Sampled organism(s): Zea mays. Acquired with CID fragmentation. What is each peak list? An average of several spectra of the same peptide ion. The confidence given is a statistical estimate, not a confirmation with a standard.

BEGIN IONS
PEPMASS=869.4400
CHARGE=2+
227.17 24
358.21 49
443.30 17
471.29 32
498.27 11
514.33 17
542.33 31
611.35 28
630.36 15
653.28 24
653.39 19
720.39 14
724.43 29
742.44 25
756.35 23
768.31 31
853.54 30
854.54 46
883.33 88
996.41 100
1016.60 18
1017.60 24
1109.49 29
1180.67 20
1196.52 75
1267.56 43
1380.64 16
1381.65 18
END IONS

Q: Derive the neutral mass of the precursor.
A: Neutral mass = 2 × (m/z − 1.00728) = 1736.865 Da.

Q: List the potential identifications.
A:
- LIMLASLLDDTFDDR (confidence 99%)

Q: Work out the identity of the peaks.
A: b2 at 227.17, b3 at 358.21, a4 at 443.30, b4 at 471.29, a5 at 514.33, b5 at 542.33, b6-H2O at 611.35, y5 at 653.28, b7-H2O at 724.43, b7 at 742.44, y13++ at 756.35, y6 at 768.31, y7 at 883.33, y8 at 996.41, y9 at 1109.49, y10 at 1196.52, y11 at 1267.56, y12 at 1380.64, y12 M+1 at 1381.65

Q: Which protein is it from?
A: Alpha-copaene synthase (TPS8, Q29VN3), residues 282 to 296.